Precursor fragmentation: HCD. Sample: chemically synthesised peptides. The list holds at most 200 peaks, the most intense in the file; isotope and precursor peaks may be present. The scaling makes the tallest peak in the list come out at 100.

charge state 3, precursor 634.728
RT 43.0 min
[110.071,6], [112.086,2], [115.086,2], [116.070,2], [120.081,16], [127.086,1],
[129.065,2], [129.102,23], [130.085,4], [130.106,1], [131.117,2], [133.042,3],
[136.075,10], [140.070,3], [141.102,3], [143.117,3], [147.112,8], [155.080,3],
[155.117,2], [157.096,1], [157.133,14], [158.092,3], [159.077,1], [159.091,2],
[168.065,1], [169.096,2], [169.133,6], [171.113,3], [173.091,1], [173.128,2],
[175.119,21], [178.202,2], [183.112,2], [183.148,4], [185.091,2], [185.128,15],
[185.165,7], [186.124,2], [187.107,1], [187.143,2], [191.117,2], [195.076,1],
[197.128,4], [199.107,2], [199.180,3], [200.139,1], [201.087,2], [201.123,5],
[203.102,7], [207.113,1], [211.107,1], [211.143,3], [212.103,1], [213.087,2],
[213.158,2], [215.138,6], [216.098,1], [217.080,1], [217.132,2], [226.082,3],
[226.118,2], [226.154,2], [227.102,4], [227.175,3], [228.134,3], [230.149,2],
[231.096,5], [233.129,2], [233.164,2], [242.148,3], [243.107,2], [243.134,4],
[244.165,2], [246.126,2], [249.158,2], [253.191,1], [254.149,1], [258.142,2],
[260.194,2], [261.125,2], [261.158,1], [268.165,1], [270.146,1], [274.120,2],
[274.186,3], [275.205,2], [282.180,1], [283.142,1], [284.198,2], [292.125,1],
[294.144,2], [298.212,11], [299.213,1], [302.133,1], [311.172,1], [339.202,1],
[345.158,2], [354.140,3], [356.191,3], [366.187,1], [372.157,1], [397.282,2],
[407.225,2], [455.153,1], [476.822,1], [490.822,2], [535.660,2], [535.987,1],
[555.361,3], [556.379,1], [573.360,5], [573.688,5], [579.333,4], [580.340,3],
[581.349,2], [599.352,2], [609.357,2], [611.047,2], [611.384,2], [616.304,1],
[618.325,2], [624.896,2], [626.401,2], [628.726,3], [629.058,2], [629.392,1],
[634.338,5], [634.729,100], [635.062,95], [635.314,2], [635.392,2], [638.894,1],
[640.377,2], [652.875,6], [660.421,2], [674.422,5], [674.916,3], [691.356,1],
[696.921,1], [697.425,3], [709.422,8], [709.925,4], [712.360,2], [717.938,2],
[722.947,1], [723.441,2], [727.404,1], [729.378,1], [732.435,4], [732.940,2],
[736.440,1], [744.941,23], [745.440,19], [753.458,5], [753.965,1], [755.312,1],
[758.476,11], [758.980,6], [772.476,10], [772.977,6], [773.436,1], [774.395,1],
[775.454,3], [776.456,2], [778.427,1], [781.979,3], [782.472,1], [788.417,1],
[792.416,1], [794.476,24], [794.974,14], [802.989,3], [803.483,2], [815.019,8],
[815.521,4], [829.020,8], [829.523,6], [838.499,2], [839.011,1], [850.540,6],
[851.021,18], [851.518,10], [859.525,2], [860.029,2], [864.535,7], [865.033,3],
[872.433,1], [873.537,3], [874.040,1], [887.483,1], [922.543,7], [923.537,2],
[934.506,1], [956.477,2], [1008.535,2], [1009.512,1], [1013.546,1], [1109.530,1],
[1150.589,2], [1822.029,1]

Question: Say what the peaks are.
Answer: 112.086 (Imm-R-17) | 141.102 (internal AP-28) | 143.117 (internal VA-28) | 157.133 (a2) | 158.092 (y1-17) | 169.096 (internal AP) | 169.133 (internal PV-28) | 171.113 (internal VA) | 173.128 (internal LS-28) | 175.119 (y1) | 183.112 (internal LS-18) | 185.128 (b2) | 185.165 (internal LV-28) | 197.128 (internal PV) | 199.180 (internal LL-28) | 201.123 (internal LS) | 213.158 (internal LV) | 226.118 (internal PQ) | 227.175 (internal LL) | 268.165 (internal APV) | 284.198 (internal LVA) | 298.212 (b3) | 299.213 (b3 isotope) | 339.202 (internal AAPV) | 397.282 (b4) | 490.822 (b9^2) | 535.660 (y15^3) | 555.361 (y5) | 573.360 (y16^3) | 609.357 (y11-17^2) | 611.047 (y17^3) | 611.384 (y17^3 isotope) | 626.401 (y6) | 628.726 (precursor-18^3) | 629.058 (precursor-18^3 isotope) | 629.392 (precursor-18^3 2nd isotope) | 634.729 (precursor^3) | 635.062 (precursor^3 isotope) | 635.392 (precursor^3 2nd isotope) | 638.894 (b12^2) | 652.875 (y12-17^2) | 674.422 (b13^2) | 697.425 (y7) | 709.422 (y13-17^2) | 709.925 (y13-17^2 isotope) | 717.938 (y13^2) | 722.947 (b14^2) | 744.941 (y14-17^2) | 745.440 (y14-17^2 isotope) | 753.458 (y14^2) | 753.965 (y14^2 isotope) | 772.476 (b15^2) | 772.977 (b15^2 isotope) | 794.476 (y15-17^2) | 794.974 (y15-17^2 isotope) | 802.989 (y15^2) | 829.020 (b16^2) | 829.523 (b16^2 isotope) | 850.540 (y16-18^2) | 851.021 (y16-17^2) | 851.518 (y16-17^2 isotope) | 859.525 (y16^2) | 860.029 (y16^2 isotope) | 864.535 (b17^2) | 865.033 (b17^2 isotope) | 922.543 (y9)

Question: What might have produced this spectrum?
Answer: ALLVALSRRPQAAPVLAR
Estimated probability: 99%